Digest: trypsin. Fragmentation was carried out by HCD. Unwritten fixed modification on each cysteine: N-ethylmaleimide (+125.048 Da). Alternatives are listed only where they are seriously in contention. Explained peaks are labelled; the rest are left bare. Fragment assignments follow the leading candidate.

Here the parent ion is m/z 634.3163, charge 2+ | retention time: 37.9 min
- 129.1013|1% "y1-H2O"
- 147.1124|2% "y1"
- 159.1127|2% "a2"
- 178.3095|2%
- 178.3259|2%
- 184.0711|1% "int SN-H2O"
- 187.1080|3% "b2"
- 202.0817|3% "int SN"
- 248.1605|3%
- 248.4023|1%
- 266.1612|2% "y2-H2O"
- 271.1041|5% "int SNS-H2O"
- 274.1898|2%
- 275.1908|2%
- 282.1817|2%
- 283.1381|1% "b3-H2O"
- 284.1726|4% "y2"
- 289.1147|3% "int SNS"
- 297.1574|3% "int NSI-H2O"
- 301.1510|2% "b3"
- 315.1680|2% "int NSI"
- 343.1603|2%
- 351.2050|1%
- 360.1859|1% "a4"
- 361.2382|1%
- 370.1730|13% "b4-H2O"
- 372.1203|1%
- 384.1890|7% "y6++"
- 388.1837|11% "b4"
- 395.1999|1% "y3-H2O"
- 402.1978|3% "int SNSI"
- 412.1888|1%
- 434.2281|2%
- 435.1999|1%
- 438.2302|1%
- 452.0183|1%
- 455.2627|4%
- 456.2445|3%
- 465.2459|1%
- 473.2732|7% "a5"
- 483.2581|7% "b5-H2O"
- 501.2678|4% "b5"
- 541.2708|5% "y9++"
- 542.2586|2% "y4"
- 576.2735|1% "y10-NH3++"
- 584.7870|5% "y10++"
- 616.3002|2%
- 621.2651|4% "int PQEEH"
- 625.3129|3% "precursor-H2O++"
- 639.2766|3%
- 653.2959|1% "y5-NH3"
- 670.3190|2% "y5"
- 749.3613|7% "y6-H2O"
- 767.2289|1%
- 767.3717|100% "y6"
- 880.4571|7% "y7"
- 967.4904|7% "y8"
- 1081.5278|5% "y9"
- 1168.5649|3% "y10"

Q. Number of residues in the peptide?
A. The peptide is 11 residues long.

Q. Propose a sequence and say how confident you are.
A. VSNSIPQEEHK, probability 0.99

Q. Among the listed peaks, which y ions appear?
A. y1, y2, y4, y5, y6, y7, y8, y9 and y10.